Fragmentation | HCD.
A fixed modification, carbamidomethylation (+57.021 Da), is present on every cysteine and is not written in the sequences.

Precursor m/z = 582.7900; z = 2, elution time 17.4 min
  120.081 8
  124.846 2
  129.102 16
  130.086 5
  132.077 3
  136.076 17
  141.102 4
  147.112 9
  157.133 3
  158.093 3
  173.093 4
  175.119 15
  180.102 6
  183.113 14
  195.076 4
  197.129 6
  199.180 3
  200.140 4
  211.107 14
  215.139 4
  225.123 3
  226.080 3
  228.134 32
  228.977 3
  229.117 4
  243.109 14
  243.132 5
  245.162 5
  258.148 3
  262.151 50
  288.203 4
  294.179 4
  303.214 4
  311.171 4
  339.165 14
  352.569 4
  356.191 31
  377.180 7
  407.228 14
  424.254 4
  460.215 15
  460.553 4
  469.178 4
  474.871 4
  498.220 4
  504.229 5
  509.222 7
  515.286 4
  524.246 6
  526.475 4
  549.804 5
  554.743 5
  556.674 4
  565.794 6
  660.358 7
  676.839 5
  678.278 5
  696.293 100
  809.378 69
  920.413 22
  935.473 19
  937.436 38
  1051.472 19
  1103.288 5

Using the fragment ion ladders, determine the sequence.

Precursor m/z 582.7900, charge 2+, neutral mass 1163.565 Da.

Reading the y ions from the C-terminus, with water plus a proton (19.018) as the start:
y1 175.119: +156.101 = R
y2 262.151: +87.032 = S
y3 377.180: +115.029 = D
y4 524.246: +147.066 = F
y6 696.293: +172.047 = perhaps D + G (order unknown)
y7 809.378: +113.085 = L/I
y8 937.436: +128.058 = Q
y9 1051.472: +114.036 = N
Subtract the last y ion from the whole peptide (MH+): 113.10 = L/I

For the b series, read from the N-terminus and start from a proton (1.007):
b2 228.134: +227.127 = perhaps A + R, or L/I + N, or Q + V (order unknown)
b3 356.191: +128.057 = Q

So far the sequence reads LNQL[gap 172.047]FDSR, with masses in place of the unread parts. Read L as L or I.

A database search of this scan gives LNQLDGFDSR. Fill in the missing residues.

- DG: calculated 172.048, observed 172.047
Its calculated mass is 1163.557 Da, and the precursor gives 1163.565.

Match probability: 0.90
Ions assigned: 696.293: y6 | 809.378: y7 | 262.151: y2 | 937.436: y8 | 228.134: b2 | 356.191: b3 | 920.413: y8-NH3 | 1051.472: y9 | 460.215: y8-H2O++ | 175.119: y1 | 211.107: b2-NH3 | 243.109: int NQ | 339.165: b3-NH3 | 120.081: F immonium | 377.180: y3 | 524.246: y4 | 678.278: y6-H2O | 200.140: a2 | 229.117: int LD | 158.093: y1-NH3